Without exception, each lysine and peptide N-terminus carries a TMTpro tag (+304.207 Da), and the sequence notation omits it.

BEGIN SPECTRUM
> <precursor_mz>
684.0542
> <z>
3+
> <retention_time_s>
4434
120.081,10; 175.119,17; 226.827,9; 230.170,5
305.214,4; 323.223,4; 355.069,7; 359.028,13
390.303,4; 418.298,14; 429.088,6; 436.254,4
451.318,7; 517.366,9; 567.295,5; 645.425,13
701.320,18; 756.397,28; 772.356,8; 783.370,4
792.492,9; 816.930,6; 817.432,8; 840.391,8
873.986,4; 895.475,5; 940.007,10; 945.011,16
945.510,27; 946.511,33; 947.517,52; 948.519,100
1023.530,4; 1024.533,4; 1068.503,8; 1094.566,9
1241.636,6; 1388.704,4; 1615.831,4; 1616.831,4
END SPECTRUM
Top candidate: IVQFFAQRPQVQER
Confidence: high
Alternatives: none in contention
Modified residues: only the fixed ones
Molecular formula: C87[13C]7H149N25[15N]2O24
Calculated monoisotopic mass: 2049.1444 Da
Error: -1.8 ppm
Intensity explained: 32%
Bonds covered: 6 of 13
Stretches of unproven order: F5-R8, P9-E13
Assignments: [(120.081, "F immonium"), (175.119, "y1"), (305.214, "intact tag"), (390.303, "a1"), (418.298, "b1"), (517.366, "b2"), (645.425, "b3"), (756.397, "y6"), (792.492, "b4"), (816.930, "y13++"), (817.432, "y13++ iso1"), (895.475, "y7-NH3"), (1023.530, "y8-NH3"), (1024.533, "y8-NH3 iso1"), (1094.566, "y9-NH3"), (1241.636, "y10-NH3"), (1388.704, "y11-NH3"), (1615.831, "y13-NH3"), (1616.831, "y13-NH3 iso1")]
Apparently also in the isolation window: MMSEGLDPLAPADENR, 3+, precursor 684.00. Ions: b2 567.295, y6 701.320, y7 772.356, b4 783.370, b5 840.391, b7 1068.503

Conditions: Protein digestion was performed with trypsin. Instrument used: Orbitrap Fusion Lumos.